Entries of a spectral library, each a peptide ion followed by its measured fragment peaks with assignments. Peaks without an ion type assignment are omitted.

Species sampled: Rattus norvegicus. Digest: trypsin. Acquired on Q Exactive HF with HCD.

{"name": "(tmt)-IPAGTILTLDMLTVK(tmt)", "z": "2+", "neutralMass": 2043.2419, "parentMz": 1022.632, "ions": [[226.118, 17, "internal PAG"], [230.170, 467, "intact tag"], [315.260, 440, "a1"], [327.167, 44, "internal PAGT"], [343.255, 1000, "b1"], [376.276, 288, "y1"], [440.251, 36, "internal PAGTI"], [440.310, 15, "b2"], [475.344, 99, "y2"], [511.345, 54, "b3"], [553.335, 40, "internal PAGTIL"], [568.363, 25, "b4"], [576.393, 163, "y3"], [669.416, 60, "b5"], [689.477, 65, "y4"], [782.497, 79, "b6"], [820.518, 159, "y5"], [842.505, 17, "y14-H2O²⁺"], [851.505, 90, "y14²⁺"], [852.004, 103, "y14²⁺+i"], [895.582, 72, "b7"], [935.545, 100, "y6"], [996.633, 35, "b8"], [1013.631, 39, "parent-H2O²⁺"], [1048.626, 62, "y7"], [1109.705, 17, "b9"], [1149.676, 120, "y8"], [1224.744, 84, "b10"], [1262.760, 98, "y9"], [1355.777, 28, "b11"], [1375.836, 38, "y10"], [1468.873, 25, "b12"], [1533.928, 36, "y12"], [1569.916, 18, "b13"], [1650.987, 17, "b14-H2O"], [1702.004, 378, "y14"]]}
Confidence in the match: near certain

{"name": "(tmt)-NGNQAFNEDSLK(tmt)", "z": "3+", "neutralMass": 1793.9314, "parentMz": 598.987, "ions": [[101.072, 134, "Q immonium"], [102.056, 139, "E immonium"], [120.081, 869, "F immonium"], [230.171, 846, "intact tag"], [376.277, 1000, "y1"], [489.360, 341, "y2"], [515.280, 288, "b3"], [576.396, 514, "y3"], [615.342, 121, "a4"], [643.338, 576, "b4"], [691.421, 438, "y4"], [714.375, 853, "b5"], [820.460, 199, "y5"], [833.455, 133, "a6"], [861.445, 287, "b6"], [934.504, 132, "y6"]]}
Confidence in the match: near certain

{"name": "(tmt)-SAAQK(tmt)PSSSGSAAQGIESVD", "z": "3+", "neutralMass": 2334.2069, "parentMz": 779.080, "ions": [[101.071, 46, "Q immonium"], [102.055, 32, "E immonium"], [143.118, 167, "internal GI-CO"], [159.113, 177, "internal SV-CO"], [171.113, 106, "internal GI"], [186.088, 57, "internal QG"], [187.108, 153, "internal SV"], [200.103, 40, "internal AQ"], [230.170, 83, "intact tag"], [233.114, 126, "y2"], [243.135, 35, "internal IE"], [282.145, 36, "internal GIE-H2O"], [299.172, 28, "internal QGI"], [300.158, 27, "internal GIE"], [320.147, 34, "y3"], [449.189, 49, "y4"], [472.802, 408, "b5²⁺"], [564.844, 60, "b7²⁺"], [608.357, 36, "b8²⁺"], [651.876, 48, "b9²⁺"], [680.387, 57, "b10²⁺"], [714.895, 57, "b11-H2O²⁺"], [723.899, 141, "b11²⁺"], [750.410, 90, "b12-H2O²⁺"], [759.420, 426, "b12²⁺"], [794.940, 570, "b13²⁺"], [858.969, 492, "b14²⁺"], [878.471, 46, "b15-H2O²⁺"], [878.978, 70, "b15-H2O²⁺+i"], [887.480, 1000, "b15²⁺"], [944.020, 189, "b16²⁺"], [1008.542, 128, "b17²⁺"], [1043.056, 239, "b18-H2O²⁺"]]}
Confidence in the match: near certain

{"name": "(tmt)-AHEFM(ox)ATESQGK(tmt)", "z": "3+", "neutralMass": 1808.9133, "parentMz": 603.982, "ions": [[101.072, 73, "Q immonium"], [102.056, 85, "E immonium"], [110.072, 186, "H immonium"], [120.081, 171, "F immonium"], [216.099, 68, "internal SQ"], [219.080, 54, "internal M(ox)A"], [230.171, 414, "intact tag"], [231.098, 64, "internal TE"], [284.157, 207, "b3²⁺"], [301.209, 105, "b1"], [348.687, 65, "b4-H2O²⁺"], [357.693, 547, "b4²⁺"], [376.276, 345, "y1"], [422.208, 67, "b5-H2O²⁺"], [431.210, 938, "b5²⁺"], [433.298, 1000, "y2"], [438.268, 221, "b2"], [466.728, 330, "b6²⁺"], [508.248, 486, "b7-H2O²⁺"], [517.253, 54, "b7²⁺"], [517.753, 54, "b7²⁺+i"], [544.330, 180, "y3-NH3"], [561.359, 366, "y3"], [567.311, 393, "b3"], [581.778, 71, "b8²⁺"], [631.365, 54, "y4-NH3"], [648.389, 814, "y4"], [686.382, 81, "a4"], [714.380, 272, "b4"], [759.424, 136, "y5-H2O"], [760.417, 68, "y5-NH3"], [777.431, 369, "y5"], [797.415, 93, "b5-CH4SO"], [861.420, 131, "b5"], [878.484, 157, "y6"], [932.459, 80, "b6"], [949.520, 143, "y7"]]}
Confidence in the match: near certain